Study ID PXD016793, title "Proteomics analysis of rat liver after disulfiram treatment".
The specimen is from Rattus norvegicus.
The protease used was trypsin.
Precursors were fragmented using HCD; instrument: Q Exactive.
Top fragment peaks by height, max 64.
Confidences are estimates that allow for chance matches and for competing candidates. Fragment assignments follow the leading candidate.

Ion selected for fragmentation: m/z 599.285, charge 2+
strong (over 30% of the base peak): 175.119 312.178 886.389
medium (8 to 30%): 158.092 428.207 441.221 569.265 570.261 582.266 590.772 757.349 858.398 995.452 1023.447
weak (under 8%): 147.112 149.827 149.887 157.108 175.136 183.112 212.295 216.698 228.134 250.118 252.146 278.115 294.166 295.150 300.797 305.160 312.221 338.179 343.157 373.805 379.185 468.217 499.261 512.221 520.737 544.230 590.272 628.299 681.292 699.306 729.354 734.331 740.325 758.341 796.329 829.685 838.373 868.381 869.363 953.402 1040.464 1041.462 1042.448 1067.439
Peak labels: {"y1": 175.119, "y2": 312.178, "y3": 441.221, "y4": 570.261, "y5": 699.306, "y6++": 428.207, "b2": 228.134, "b3": 343.157, "b4": 499.261, "b5": 628.299, "b6": 757.349, "b7": 886.389, "b8": 1023.447, "b8++": 512.221, "y1-H2O": 157.108, "y1-NH3": 158.092, "y2-H2O": 294.166, "y2-NH3": 295.150, "y5-H2O": 681.292, "y6-NH3": 838.373, "y7-NH3": 953.402, "y8-NH3": 1067.439, "b6-NH3": 740.325, "b7-H2O": 868.381, "b7-NH3": 869.363, "a6": 729.354, "a7": 858.398, "a8": 995.452, "p-H2O++": 590.272, "p-NH3++": 590.772}
Likeliest peptide: LNDREEEHR, firm
Chemical formula: C47H76N18O19 | Neutral mass: 1196.555 Da | Stretches of unproven order: L1-N2